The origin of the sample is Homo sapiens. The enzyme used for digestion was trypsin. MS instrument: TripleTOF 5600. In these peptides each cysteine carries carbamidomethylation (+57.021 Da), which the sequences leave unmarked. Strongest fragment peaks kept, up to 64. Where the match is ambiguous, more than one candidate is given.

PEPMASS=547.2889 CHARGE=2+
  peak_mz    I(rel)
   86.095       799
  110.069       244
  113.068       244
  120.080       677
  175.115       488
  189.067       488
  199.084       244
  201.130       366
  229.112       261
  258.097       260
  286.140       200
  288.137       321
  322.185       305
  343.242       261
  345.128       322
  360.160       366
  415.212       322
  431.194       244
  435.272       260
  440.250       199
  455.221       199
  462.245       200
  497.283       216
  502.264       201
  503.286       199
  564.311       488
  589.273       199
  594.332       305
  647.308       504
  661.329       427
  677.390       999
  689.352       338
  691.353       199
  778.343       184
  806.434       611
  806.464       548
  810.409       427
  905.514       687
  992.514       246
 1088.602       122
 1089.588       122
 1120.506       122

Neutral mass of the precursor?
M = (m/z − 1.00728) × 2 = 1092.563 Da.

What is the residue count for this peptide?
Residues: 9.

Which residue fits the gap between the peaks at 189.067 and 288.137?
Difference 99.070, in line with valine (V) (residue mass 99.068).

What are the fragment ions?
y1 at 175.115, y2 at 322.185, y3 at 435.272, y4 at 564.311, y5 at 677.390, y6 at 806.434, y7 at 905.514, b2 at 189.067, b3 at 288.137, internal-IELF at 503.286, immonium L/I at 86.095, immonium F at 120.080

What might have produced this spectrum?
GMVEIELFR
Confidence in the match: 99%
Close rivals: none

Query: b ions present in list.
b2 and b3.

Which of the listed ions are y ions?
y1, y2, y3, y4, y5, y6 and y7.